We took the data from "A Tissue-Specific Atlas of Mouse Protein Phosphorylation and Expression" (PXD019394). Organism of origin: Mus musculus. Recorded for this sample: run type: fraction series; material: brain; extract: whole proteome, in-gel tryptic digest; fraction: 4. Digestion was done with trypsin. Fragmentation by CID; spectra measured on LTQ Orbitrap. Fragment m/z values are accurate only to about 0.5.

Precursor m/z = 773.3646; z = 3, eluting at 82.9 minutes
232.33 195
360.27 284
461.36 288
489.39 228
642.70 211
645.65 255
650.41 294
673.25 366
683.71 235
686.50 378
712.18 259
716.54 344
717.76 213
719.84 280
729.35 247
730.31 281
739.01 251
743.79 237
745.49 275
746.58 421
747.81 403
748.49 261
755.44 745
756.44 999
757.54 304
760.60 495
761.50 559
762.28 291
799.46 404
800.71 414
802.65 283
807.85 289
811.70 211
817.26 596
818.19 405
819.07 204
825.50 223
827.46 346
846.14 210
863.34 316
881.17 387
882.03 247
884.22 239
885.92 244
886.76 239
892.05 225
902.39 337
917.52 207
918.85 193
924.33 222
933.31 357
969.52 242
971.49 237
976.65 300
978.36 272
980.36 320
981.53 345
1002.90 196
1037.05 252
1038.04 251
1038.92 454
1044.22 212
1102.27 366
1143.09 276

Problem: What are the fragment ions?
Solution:
  232.33 y2
  360.27 y3
  461.36 y4
  863.34 y7
  976.65 y8
  760.60 y13++
  817.26 y14++
  881.17 y15++
  686.50 b5
  799.46 b6
  980.36 b16++
  1044.22 b17++

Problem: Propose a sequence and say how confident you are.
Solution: (-17.03)-QPWYQLSNNEVIEC(+57.02)ITQGR
Match confidence: 0.99
Could also be: none